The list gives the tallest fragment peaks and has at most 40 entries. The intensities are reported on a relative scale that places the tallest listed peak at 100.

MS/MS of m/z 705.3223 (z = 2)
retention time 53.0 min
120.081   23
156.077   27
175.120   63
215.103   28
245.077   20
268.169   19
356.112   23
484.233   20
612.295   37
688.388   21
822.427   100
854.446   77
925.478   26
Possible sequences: {"VDEEDPIGAWAAH": 0.90}
Mods: none; Elemental formula: C62H88N16O22; Theoretical neutral mass: 1408.6259 Da; Mass error: +2.9 ppm; Backbone bonds with an ion: 5 of 12; Protein: PepS, aminopeptidase (pepS, Q57AB6); Observed mass: 1408.630 Da; Residues whose order the peaks leave open: V1-D2, E3-D5, P6-I7, G8-A9, W10-A12
Annotated peaks: y1+ at 156.08 | b2+ at 215.10 | internal DE at 245.08 | y4+ at 484.23 | y6+ at 612.30 | y8+ at 822.43

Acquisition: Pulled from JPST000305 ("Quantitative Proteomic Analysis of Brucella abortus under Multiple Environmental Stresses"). Sample: Brucella abortus. Sample details: strain: 104-M; material: cells. For digestion, trypsin was used. Spectrometer: Q Exactive.